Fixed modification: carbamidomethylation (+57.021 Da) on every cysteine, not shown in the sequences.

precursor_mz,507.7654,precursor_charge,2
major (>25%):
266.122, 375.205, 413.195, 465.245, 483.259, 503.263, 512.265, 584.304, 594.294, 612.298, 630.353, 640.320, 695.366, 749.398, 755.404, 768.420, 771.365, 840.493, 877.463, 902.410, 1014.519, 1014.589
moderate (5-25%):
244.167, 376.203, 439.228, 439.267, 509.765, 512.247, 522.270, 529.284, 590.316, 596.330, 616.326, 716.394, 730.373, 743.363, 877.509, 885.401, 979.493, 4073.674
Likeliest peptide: HQFVQMPK
Confidence in the match: 0.99
Mods: none | Formula: C46H71N13O11S | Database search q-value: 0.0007
Matched peaks: y2+ (244.17), b2+ (266.12), y3+ (375.21), b3+ (413.20), y7++ (439.23), y4+ (503.26), b4+ (512.27), b5+ (640.32), a6+ (743.36), y6+ (749.40), b6+ (771.37), y7+ (877.46), prec+ (1014.52)

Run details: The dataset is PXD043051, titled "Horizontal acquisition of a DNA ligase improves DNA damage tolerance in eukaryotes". Source organism: Adineta vaga. The sample: material: whole animal soluble protein extract. For digestion, trypsin was used. The measurements were made on timsTOF Pro.